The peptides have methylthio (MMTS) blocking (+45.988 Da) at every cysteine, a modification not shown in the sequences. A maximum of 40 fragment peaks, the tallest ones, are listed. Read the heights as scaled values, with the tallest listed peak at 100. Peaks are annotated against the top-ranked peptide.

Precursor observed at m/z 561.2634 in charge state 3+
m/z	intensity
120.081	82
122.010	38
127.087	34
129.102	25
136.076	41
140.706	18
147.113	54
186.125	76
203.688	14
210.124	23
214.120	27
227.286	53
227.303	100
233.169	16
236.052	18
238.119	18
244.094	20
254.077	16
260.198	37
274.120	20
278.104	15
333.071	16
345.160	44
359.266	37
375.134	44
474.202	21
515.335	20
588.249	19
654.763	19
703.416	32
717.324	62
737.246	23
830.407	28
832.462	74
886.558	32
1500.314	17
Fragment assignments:
* 129.102 = y1-H2O
* 147.113 = y1
* 186.125 = a2
* 214.120 = b2
* 260.198 = y2
* 345.160 = b3
* 359.266 = y3
* 375.134 = MEN internal
* 474.202 = b4
* 588.249 = b5
* 703.416 = y6
* 737.246 = b6
* 832.462 = y7
Candidate sequences:
- NVMENCIENMVVLK (0.99)
Modified residues: only the fixed ones
Elemental formula: C69H120N18O22S4
Theoretical neutral mass: 1680.7707 Da
Bonds covered: 10 of 13

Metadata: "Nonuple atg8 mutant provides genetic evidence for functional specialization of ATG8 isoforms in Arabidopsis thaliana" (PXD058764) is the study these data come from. Sample source (organism): Arabidopsis thaliana. Conditions of this sample: strain: Col-0; material: seedlings, 7-day-old; extract: streptavidin pull-down of biotinylated proteins, on-bead trypsin digest. Digestion: trypsin. Run on Orbitrap Exploris 480, fragmented with HCD.